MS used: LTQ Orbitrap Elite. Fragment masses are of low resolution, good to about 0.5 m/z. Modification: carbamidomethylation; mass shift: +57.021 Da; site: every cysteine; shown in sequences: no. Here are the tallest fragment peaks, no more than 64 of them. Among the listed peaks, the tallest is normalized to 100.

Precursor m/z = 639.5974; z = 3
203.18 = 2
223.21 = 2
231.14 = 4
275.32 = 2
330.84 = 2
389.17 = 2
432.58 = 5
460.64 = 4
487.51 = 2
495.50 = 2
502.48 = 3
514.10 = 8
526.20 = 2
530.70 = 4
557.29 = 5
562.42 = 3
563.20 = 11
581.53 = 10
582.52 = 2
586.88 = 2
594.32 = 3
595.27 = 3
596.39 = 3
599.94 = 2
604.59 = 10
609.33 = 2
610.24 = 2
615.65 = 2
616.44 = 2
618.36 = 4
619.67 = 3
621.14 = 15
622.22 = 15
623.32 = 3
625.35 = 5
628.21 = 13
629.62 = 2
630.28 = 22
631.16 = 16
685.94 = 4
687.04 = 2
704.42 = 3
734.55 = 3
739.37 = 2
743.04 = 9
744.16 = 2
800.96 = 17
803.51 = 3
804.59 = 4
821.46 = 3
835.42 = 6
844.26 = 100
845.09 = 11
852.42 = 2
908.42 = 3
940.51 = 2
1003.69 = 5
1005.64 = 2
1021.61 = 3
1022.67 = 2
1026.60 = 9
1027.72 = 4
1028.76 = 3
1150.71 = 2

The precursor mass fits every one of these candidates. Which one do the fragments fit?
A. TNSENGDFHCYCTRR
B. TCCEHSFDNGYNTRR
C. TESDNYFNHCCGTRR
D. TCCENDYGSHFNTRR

C, namely TESDNYFNHCCGTRR. How many b and y ions match? 7 for A, 7 for B, 9 for C and 6 for D.

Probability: 99%
Fragment assignments: 530.70 [y8++]; 604.59 [y9++]; 685.94 [y10++]; 743.04 [y11++]; 844.26 [y13++]; 563.20 [y13+++]; 908.42 [y14++]; 231.14 [b2+]; 581.53 [b14+++]; 203.18 [a2+]